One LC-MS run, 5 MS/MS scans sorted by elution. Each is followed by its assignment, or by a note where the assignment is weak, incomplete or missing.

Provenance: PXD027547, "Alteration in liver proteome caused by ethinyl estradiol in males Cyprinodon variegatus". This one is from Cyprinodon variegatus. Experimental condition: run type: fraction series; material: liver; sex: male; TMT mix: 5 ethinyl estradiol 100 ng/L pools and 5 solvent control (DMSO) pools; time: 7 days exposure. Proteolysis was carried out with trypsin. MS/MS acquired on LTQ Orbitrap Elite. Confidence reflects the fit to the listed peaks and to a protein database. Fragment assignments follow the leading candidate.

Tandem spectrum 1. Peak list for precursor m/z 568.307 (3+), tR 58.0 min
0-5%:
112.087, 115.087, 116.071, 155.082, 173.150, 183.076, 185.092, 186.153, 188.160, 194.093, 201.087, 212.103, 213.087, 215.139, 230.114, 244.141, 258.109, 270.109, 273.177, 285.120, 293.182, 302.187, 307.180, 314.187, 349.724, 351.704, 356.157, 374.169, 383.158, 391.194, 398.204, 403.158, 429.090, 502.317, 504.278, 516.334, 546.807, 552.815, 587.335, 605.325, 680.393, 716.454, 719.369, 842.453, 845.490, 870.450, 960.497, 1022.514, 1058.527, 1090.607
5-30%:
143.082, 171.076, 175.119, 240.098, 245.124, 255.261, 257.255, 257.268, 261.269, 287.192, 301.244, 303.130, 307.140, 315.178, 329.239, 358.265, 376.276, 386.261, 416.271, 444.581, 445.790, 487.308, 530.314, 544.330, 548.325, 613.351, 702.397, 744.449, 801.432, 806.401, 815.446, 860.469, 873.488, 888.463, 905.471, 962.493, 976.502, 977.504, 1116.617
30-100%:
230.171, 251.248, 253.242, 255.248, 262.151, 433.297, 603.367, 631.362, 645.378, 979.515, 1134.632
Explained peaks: {"376.276": "y1+ +K[+229.1629]", "433.297": "y2+ +G", "548.325": "y3+ +D", "645.378": "y4+ +P", "702.397": "y5+ +G", "351.704": "y5++", "815.446": "y6+ +P[+15.9949]", "287.192": "b1+ +[+229.1629]-G", "386.261": "b2+ +V", "487.308": "b3+ +T", "544.330": "b4+ +G", "631.362": "b5+ +S", "801.432": "b7+ +P[+15.9949]G", "888.463": "b8+ +S", "1058.527": "b10+ +P[+15.9949]G", "416.271": "y2-NH3+", "530.314": "y3-H2O+", "314.187": "y4-H2O++", "613.351": "b5-H2O+", "870.450": "b8-H2O+", "358.265": "a2+", "516.334": "a4+", "603.367": "a5+", "860.469": "a8+", "240.098": "int(GSP[+15.9949]-H2O)", "258.109": "int(GSP[+15.9949])", "270.109": "int(GPD)", "383.158": "int(P[+15.9949]GPD)", "230.171": "tag ion"}
Possible sequences:
* [+229.1629]-GVTGSP[+15.9949]GSP[+15.9949]GPDGK[+229.1629] | leaning, 75%

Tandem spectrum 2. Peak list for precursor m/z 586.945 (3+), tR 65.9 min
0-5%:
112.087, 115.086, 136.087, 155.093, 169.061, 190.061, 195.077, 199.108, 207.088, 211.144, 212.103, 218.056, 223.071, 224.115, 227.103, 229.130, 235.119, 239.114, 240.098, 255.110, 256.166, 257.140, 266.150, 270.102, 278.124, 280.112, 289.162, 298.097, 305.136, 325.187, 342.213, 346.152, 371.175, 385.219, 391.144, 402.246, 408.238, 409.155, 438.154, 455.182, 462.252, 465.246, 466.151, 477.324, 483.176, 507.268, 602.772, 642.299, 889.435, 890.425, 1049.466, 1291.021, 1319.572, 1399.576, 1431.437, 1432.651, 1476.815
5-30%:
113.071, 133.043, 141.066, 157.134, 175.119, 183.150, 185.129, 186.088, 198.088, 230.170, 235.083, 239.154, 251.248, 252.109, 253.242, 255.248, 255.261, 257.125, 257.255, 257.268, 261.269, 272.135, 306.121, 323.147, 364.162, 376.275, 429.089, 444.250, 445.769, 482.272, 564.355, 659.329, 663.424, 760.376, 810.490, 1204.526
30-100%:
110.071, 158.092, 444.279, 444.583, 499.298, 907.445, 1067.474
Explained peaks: {"175.119": "y1+ +R", "289.162": "y2+ +N", "402.246": "y3+ +I", "499.298": "y4+ +P", "659.329": "y5+ +C[+57.0215]", "760.376": "y6+ +T", "907.445": "y7+ +F", "1067.474": "y8+ +C[+57.0215]", "1204.526": "y9+ +H", "602.772": "y9++", "186.088": "b2+ +NA", "257.125": "b3+ +A", "272.135": "y2-NH3+", "385.219": "y3-NH3+", "482.272": "y4-NH3+", "642.299": "y5-NH3+", "889.435": "y7-H2O+", "890.425": "y7-NH3+", "1049.466": "y8-H2O+", "169.061": "b2-NH3+", "239.114": "b3-H2O+", "240.098": "b3-NH3+", "158.092": "a2+", "229.130": "a3+", "256.166": "int(AAI)", "323.147": "int(ANH)", "325.187": "int(PIN)", "371.175": "int(C[+57.0215]PI)", "391.144": "int(C[+57.0215]FT-H2O)", "409.155": "int(C[+57.0215]FT)", "483.176": "int(ANHC[+57.0215])", "110.071": "immonium H", "112.087": "immonium R-NH3", "133.043": "immonium C(cam)"}
Possible sequences:
* NAAIANHC[+57.0215]FTC[+57.0215]PINR | confident, 99%
PTMs: carbamidomethylation on C8 and carbamidomethylation on C11
Formula: C73H115N25O22S2
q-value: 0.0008
Residues the ladder does not order: N1-A2, I4-N6

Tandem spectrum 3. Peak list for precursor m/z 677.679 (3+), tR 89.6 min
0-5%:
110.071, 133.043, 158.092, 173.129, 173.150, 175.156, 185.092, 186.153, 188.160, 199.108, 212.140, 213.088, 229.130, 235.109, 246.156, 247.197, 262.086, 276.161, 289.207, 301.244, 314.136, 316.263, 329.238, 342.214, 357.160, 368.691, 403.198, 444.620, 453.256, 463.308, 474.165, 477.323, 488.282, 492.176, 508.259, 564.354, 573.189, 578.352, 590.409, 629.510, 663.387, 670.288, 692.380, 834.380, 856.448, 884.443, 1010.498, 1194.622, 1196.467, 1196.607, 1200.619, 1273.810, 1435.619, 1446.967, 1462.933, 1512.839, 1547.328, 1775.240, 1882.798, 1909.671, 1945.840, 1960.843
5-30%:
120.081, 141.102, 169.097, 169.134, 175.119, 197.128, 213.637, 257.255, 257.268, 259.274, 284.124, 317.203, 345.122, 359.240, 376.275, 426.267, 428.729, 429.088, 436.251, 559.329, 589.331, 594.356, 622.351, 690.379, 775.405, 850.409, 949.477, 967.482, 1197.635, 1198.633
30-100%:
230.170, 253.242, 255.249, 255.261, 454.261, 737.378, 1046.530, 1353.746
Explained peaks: {"175.119": "y1+ +R", "246.156": "y2+ +A", "359.240": "y3+ +L", "488.282": "y4+ +E", "589.331": "y5+ +T", "690.379": "y6+ +T", "850.409": "y7+ +C[+57.0215]", "949.477": "y8+ +V", "1046.530": "y9+ +P", "317.203": "b1+ +[+229.1629]-S", "454.261": "b2+ +H", "276.161": "b3++ +P", "622.351": "b4+ +A", "737.378": "b5+ +D", "884.443": "b6+ +F", "158.092": "y1-NH3+", "229.130": "y2-NH3+", "342.214": "y3-NH3+", "436.251": "b2-H2O+", "967.482": "b7-H2O+", "289.207": "a1+", "426.267": "a2+", "594.356": "a4+", "856.448": "a6+", "141.102": "int(PA-CO)", "169.097": "int(PA)", "169.134": "int(PV-CO)", "197.128": "int(PV)", "199.108": "int(TP)", "262.086": "int(C[+57.0215]T)", "284.124": "int(PAD)", "357.160": "int(PVC[+57.0215])", "492.176": "int(C[+57.0215]TTE)", "110.071": "immonium H", "120.081": "immonium F", "133.043": "immonium C(cam)", "230.170": "tag ion"}
Possible sequences:
* [+229.1629]-SHPADFTPVC[+57.0215]TTELAR | confident, 99%
PTMs: a TMT 6/10/11-plex tag on the N-terminus and carbamidomethylation on C10
Formula: C85[13C]4H140N23[15N]O28S
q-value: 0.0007
Residues the ladder does not order: none

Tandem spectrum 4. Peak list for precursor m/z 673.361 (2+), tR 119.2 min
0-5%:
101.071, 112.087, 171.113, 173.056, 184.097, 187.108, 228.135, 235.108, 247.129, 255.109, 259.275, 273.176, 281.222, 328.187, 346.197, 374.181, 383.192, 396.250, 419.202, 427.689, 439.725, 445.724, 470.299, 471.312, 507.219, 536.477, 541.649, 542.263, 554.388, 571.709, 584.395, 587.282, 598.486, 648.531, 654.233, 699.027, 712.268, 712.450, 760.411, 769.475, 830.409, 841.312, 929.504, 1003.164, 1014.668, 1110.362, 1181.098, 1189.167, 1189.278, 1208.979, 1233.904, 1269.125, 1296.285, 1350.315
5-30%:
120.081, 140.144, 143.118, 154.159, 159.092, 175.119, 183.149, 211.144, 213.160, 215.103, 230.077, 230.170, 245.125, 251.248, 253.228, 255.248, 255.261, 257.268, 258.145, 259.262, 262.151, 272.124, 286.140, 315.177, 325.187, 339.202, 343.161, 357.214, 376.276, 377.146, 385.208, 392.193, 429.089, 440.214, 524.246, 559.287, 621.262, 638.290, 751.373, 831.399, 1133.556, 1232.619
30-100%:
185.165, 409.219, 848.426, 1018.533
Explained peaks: {"175.119": "y1+ +R", "262.151": "y2+ +S", "409.219": "y3+ +F", "524.246": "y4+ +D", "638.290": "y5+ +N", "751.373": "y6+ +I", "848.426": "y7+ +P", "1018.533": "y9+ +GL", "1133.556": "y10+ +D", "1232.619": "y11+ +V", "213.160": "b2+ +IV", "328.187": "b3+ +D", "385.208": "b4+ +G", "245.125": "y2-NH3+", "392.193": "y3-NH3+", "507.219": "y4-NH3+", "621.262": "y5-NH3+", "830.409": "y7-H2O+", "831.399": "y7-NH3+", "185.165": "a2+", "357.214": "a4+", "143.118": "int(GL-CO)", "171.113": "int(GL)", "173.056": "int(DG)", "183.149": "int(LP-CO)", "187.108": "int(VD-CO)", "211.144": "int(LP)", "215.103": "int(VD)", "228.135": "int(IN)", "230.077": "int(ND)", "235.108": "int(FS)", "272.124": "int(VDG)", "286.140": "int(DGL)", "325.187": "int(PIN)", "343.161": "int(IND)", "377.146": "int(NDF)", "383.192": "int(DGLP)", "440.214": "int(PIND)", "587.282": "int(PINDF)", "112.087": "immonium R-NH3", "120.081": "immonium F"}
Possible sequences:
* IVDGLPINDFSR | confident, 99%
PTMs: none
Formula: C60H96N16O19
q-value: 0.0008
Residues the ladder does not order: none

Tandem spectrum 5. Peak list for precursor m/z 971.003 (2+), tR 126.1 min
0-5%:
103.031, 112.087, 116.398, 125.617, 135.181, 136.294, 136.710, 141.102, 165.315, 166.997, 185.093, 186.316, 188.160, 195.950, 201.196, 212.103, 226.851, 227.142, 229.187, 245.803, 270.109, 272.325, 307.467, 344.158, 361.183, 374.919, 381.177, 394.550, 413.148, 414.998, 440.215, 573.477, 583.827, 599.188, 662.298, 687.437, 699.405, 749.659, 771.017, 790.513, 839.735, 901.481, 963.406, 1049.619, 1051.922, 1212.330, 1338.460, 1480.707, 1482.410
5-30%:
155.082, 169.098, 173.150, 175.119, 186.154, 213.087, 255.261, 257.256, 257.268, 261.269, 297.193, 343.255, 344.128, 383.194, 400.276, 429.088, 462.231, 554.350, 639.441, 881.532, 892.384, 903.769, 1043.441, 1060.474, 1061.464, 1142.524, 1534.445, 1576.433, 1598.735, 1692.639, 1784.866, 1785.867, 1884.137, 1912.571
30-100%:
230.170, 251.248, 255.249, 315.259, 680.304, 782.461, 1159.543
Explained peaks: {"175.119": "y1+ +R", "361.183": "y3+ +GE", "462.231": "y4+ +T", "680.304": "y6+ +MS", "892.384": "y8+ +PD", "1060.474": "y10+ +PA", "1159.543": "y11+ +V", "343.255": "b1+ +[+229.1629]-I", "400.276": "b2+ +G", "554.350": "b4+ +PG", "782.461": "b6+ +ID", "881.532": "b7+ +V", "1049.619": "b9+ +PA", "344.158": "y3-NH3+", "662.298": "y6-H2O+", "1043.441": "y10-NH3+", "1142.524": "y11-NH3+", "315.259": "a1+", "141.102": "int(PA-CO)", "155.082": "int(GP)", "169.098": "int(PA)", "185.093": "int(PD-CO)", "212.103": "int(GPG)", "213.087": "int(PD)", "344.128": "int(PDM)", "381.177": "int(PAPD)", "383.194": "int(PGID)", "112.087": "immonium R-NH3", "230.170": "tag ion"}
Possible sequences:
* [+229.1629]-IGPGIDVPAPDMSTGER | confident, 99%
PTMs: a TMT 6/10/11-plex tag on the N-terminus
Formula: C80[13C]4H138N21[15N]O28S
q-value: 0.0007
Residues the ladder does not order: P3-G4, I5-D6, P8-A9, P10-D11, M12-S13, G15-E16